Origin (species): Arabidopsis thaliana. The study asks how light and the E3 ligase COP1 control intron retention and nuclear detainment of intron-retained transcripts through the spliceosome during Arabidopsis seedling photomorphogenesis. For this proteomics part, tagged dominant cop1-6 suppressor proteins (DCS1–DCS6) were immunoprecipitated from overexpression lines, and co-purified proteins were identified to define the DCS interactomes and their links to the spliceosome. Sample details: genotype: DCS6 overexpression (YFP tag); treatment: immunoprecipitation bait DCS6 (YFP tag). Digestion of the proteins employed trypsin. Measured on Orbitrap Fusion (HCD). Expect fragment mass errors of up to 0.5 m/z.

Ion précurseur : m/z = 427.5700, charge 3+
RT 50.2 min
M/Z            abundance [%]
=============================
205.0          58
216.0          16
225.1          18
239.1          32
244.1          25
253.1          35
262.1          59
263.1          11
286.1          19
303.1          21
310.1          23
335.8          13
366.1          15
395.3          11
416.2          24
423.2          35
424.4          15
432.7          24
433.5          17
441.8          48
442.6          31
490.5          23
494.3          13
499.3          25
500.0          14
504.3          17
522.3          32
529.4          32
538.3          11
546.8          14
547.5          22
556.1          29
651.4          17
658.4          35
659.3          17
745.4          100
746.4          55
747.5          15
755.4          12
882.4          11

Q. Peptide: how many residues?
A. Length: 11 residues.

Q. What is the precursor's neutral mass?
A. The value is 1279.688 Da, the product of (m/z − 1.00728) and 3.

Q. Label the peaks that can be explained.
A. y2-NH3 at 286.1 | y2 at 303.1 | y3 at 416.2 | y7^2+ at 441.8 | y8^2+ at 499.3 | y4 at 529.4 | y9-H2O^2+ at 546.8 | y9^2+ at 556.1 | y5 at 658.4 | y5 isotope at 659.3 | y6 at 745.4 | y6 isotope at 746.4 | y7 at 882.4

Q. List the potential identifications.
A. GLLDHSELLQR
Assignment confidence: near certain

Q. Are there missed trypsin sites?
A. It has none.

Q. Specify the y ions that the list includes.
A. y2, y3, y4, y5, y6, y7, y8 and y9.